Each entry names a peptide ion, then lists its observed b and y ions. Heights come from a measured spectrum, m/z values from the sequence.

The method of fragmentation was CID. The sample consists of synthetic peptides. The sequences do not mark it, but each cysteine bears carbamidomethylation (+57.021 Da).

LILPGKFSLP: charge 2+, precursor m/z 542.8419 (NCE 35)
(227.175,430) (b2)
(229.155,40) (y2)
(340.259,330) (b3)
(373.216,100) (y7++)
(385.252,40) (b7++)
(428.768,60) (b8++)
(429.758,640) (y8++)
(437.312,30) (b4)
(463.255,100) (y4)
(485.310,160) (b9++)
(486.300,60) (y9++)
(648.372,30) (y6)
(745.424,1000) (y7)
(856.529,30) (b8)
(858.508,320) (y8)
(969.613,610) (b9)
(971.592,20) (y9)

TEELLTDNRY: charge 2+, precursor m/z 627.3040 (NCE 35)
(231.098,170) (b2)
(338.182,40) (y2)
(360.140,200) (b3)
(452.225,190) (y3)
(473.224,260) (b4)
(512.259,50) (y8++)
(536.767,300) (b9++)
(567.252,320) (y4)
(586.308,320) (b5)
(668.300,1000) (y5)
(687.356,110) (b6)
(781.384,510) (y6)
(802.383,60) (b7)
(894.468,190) (y7)
(916.426,10) (b8)
(1023.511,230) (y8)
(1072.527,30) (b9)

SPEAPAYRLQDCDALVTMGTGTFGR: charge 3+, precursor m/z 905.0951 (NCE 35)
(314.135,30) (b3)
(379.209,40) (y3)
(385.172,90) (b4)
(413.697,20) (y8++)
(436.717,20) (b8++)
(464.221,30) (y9++)
(480.257,90) (y4)
(482.225,30) (b5)
(513.755,60) (y10++)
(537.278,290) (y5)
(553.262,10) (b6)
(557.288,30) (b10++)
(570.298,40) (y11++)
(605.816,30) (y12++)
(614.801,50) (b11++)
(638.326,200) (y6)
(663.330,30) (y13++)
(694.817,30) (b12++)
(695.347,910) (y7)
(716.325,80) (b7)
(743.345,80) (y14++)
(752.330,120) (b13++)
(787.849,250) (b14++)
(800.858,100) (y15++)
(826.388,490) (y8)
(844.391,830) (b15++)
(864.888,150) (y16++)
(872.426,350) (b8)
(893.925,960) (b16++)
(921.430,40) (y17++)
(927.435,960) (y9)
(944.449,320) (b17++)
(985.510,50) (b9)
(999.480,40) (y18++)
(1009.969,220) (b18++)
(1026.504,570) (y10)
(1038.480,240) (b19++)
(1081.012,220) (y19++)
(1089.004,110) (b20++)
(1113.569,90) (b10)
(1116.530,100) (y20++)
(1117.514,60) (b21++)
(1139.588,150) (y11)
(1165.057,1000) (y21++)
(1168.038,90) (b22++)
(1200.575,180) (y22++)
(1210.625,100) (y12)
(1228.596,70) (b11)
(1241.573,90) (b23++)
(1265.097,50) (y23++)
(1270.083,100) (b24++)
(1313.623,10) (y24++)
(1325.652,50) (y13)
(1485.682,40) (y14)
(1503.653,20) (b13)
(1574.690,20) (b14)
(1687.774,20) (b15)

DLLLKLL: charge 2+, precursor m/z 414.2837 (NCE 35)
(132.102,30) (y1)
(229.118,590) (b2)
(245.186,60) (y2)
(292.194,130) (b5++)
(300.228,20) (y5++)
(342.202,440) (b3)
(356.770,20) (y6++)
(373.281,130) (y3)
(455.286,110) (b4)
(486.365,710) (y4)
(583.381,40) (b5)
(599.449,1000) (y5)
(696.465,100) (b6)

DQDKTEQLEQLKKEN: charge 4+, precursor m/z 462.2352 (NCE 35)
(244.093,60) (b2)
(359.120,30) (b3)
(377.212,10) (y9+++)
(423.185,20) (b7++)
(444.743,50) (y7++)
(453.909,70) (y11+++)
(496.607,40) (y12+++)
(501.285,200) (y8++)
(518.293,10) (y4)
(534.949,1000) (y13+++)
(565.314,150) (y9++)
(571.960,160) (b14+++)
(577.635,20) (y14+++)
(629.836,20) (y10++)
(680.359,30) (y11++)